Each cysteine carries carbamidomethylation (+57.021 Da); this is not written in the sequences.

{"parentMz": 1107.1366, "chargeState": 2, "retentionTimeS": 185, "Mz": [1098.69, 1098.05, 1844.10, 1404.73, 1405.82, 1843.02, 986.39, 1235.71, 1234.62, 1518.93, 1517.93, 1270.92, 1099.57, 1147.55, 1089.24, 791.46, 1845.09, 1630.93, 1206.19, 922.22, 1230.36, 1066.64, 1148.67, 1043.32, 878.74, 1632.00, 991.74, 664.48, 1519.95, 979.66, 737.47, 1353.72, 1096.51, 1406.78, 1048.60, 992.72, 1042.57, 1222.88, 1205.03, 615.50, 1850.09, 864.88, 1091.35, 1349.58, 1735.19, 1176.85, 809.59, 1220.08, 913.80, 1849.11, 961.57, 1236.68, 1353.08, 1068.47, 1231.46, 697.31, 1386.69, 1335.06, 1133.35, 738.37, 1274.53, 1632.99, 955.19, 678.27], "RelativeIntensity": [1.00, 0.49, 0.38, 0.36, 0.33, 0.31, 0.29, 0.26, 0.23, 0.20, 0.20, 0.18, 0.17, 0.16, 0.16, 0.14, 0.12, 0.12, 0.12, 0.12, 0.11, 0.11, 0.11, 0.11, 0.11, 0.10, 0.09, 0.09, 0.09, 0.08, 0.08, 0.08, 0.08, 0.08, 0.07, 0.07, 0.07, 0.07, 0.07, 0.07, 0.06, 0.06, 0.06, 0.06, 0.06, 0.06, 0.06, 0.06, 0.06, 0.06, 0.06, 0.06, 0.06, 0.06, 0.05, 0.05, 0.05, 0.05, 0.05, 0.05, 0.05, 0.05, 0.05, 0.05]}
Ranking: {"EIKPDIIGISGVLTLAIDSMK": 0.90}
Modified residues: none; Chemical formula: C99H173N23O31S; Matched intensity: 52%; Protein match: Quaternary-amine-specific corrinoid protein (mtqC, P0DX07); Protein positions: 139-159; Species: Eubacterium limosum; Precursor neutral mass: 2212.259 Da; Residues whose order the peaks leave open: P4-D5, G8-I9, G11-V12, L13-L15, A16-D18, S19-K21
Peak labels: 1098.05 [precursor-H2O++], 1844.10 [y18 M+1], 1404.73 [y14], 1405.82 [y14 M+1], 1843.02 [y18], 986.39 [y19++], 1234.62 [y12], 1518.93 [y15 M+1], 1517.93 [y15], 1147.55 [y11], 791.46 [b7-H2O], 1630.93 [y16], 922.22 [y18++], 1066.64 [b10], 1148.67 [y11 M+1], 1632.00 [y16 M+1], 991.74 [y9], 664.48 [y6], 979.66 [b9], 1048.60 [b10-H2O], 1042.57 [y20++], 1850.09 [b18 M+1], 809.59 [b7], 1849.11 [b18], 961.57 [b9-H2O], 1386.69 [y14-H2O], 678.27 [b6-H2O]

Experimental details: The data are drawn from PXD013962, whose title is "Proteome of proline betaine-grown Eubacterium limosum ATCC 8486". In terms of species, the sample is from Eubacterium limosum. Sample details: strain: ATCC 8486; material: cells; medium: defined medium with 50 mM proline betaine; treatment: growth substrate proline betaine. The proteins had been digested by trypsin. Mass spectrometer used: Orbitrap Fusion. Fragments were measured at unit resolution, so match them within 0.5 m/z.